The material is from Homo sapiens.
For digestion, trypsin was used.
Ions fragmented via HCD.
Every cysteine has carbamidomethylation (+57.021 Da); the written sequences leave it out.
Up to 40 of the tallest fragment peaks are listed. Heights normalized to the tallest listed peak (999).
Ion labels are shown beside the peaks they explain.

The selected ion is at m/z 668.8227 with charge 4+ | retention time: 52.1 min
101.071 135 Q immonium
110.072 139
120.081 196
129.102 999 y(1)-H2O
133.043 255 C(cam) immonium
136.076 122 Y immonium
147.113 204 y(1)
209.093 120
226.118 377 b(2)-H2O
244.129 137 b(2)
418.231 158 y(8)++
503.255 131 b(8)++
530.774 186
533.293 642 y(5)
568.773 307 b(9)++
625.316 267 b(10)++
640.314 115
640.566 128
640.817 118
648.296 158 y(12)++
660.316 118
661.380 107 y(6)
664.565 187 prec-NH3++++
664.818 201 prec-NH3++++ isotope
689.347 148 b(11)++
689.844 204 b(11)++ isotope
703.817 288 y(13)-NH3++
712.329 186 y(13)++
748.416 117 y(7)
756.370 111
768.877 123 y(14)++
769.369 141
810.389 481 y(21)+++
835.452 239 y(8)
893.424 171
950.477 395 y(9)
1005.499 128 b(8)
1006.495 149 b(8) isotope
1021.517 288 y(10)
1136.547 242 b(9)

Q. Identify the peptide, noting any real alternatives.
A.
1. DKYERLEAMIQNCADSSKPTSTK: very strong